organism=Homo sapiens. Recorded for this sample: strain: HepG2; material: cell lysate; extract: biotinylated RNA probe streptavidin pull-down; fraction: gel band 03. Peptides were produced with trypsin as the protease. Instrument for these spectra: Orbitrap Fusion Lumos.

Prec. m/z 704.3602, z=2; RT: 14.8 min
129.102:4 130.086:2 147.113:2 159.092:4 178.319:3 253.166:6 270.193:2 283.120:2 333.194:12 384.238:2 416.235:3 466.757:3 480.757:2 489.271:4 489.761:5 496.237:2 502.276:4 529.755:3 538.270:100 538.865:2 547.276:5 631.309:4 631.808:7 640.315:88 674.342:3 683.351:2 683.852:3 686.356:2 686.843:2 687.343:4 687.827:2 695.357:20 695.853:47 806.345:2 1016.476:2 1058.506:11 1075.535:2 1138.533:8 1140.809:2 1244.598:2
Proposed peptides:
- IRNQYREDWK - high, 99%
Calculated monoisotopic mass: 1406.7055 Da; Precursor error: +0.2 ppm; Bonds covered: 6 of 9; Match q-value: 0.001; Source protein: DNA topoisomerase 1 (TOP1, P11387); Position in protein: 457-466; Precursor neutral mass: 1406.706 Da; Order taken from the database: I1-R2, Q4-R6
Interpreted peaks: 129.102 -> y1-H2O | 130.086 -> y1-NH3 | 147.113 -> y1 | 159.092 -> Imm-W | 253.166 -> b2-NH3 | 270.193 -> b2 | 333.194 -> y2 | 384.238 -> b3 | 416.235 -> b6^2+ | 480.757 -> b7^2+ | 529.755 -> b8-NH3^2+ | 538.270 -> b8^2+ | 631.309 -> b9^2+ | 695.357 -> prec-H2O^2+ | 695.853 -> prec-NH3^2+ | 1058.506 -> b8-NH3 | 1075.535 -> b8 | 1138.533 -> y8 | 1244.598 -> b9-NH3